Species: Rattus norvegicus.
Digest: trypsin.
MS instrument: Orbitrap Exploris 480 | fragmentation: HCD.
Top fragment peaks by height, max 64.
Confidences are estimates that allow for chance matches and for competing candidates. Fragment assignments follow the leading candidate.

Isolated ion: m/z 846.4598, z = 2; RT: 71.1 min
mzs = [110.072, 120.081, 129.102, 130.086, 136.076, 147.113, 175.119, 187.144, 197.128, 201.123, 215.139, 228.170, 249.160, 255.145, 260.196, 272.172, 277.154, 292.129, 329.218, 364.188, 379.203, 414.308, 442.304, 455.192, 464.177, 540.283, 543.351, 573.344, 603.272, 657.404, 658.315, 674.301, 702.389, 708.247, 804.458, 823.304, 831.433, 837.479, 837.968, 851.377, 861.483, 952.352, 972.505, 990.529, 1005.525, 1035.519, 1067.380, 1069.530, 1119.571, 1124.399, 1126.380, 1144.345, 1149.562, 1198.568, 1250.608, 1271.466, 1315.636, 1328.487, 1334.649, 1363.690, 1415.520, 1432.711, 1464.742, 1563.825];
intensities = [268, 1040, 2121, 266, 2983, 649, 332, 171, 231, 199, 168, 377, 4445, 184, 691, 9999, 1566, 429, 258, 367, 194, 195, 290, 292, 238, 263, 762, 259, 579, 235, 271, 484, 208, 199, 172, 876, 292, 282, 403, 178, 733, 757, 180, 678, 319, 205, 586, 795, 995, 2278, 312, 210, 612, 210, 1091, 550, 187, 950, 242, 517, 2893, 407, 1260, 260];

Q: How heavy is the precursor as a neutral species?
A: First m/z − 1.00728, then × 2: 1690.905 Da.

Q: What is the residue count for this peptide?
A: 15 residues in total.

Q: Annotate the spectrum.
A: 129.102 is y1-H2O, 1464.742 is y13, 1250.608 is y11, 120.081 is F immonium, 1119.571 is y10, 543.351 is y5, 861.483 is y8, 260.196 is y2, 990.529 is y9, 147.113 is y1, 1149.562 is b10, 1363.690 is y12, 1432.711 is b13, 228.170 is b2, 831.433 is b7, 442.304 is b4, 658.315 is b12-H2O^2, 130.086 is y1-NH3, 1563.825 is y14, 573.344 is b5, 329.218 is b3, 702.389 is b6, 1035.519 is b9, 414.308 is a4, 1315.636 is b12-H2O, 972.505 is y9-H2O, 804.458 is y7

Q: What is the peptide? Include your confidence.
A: KVTLMEEGFNPSVIK
How sure: very strong, 99%

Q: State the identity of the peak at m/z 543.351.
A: m/z: 543.351 | Ion: y5 | Description: the last 5 residues (PSVIK), charge 1+

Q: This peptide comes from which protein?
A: Long-chain fatty acid transport protein 2 (Slc27a2, P97524), residues 575 to 589; number of other genes with the same peptide: 1.

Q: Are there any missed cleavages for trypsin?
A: After K1; 1 in total.

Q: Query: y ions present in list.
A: y1, y2, y5, y7, y8, y9, y10, y11, y12, y13 and y14.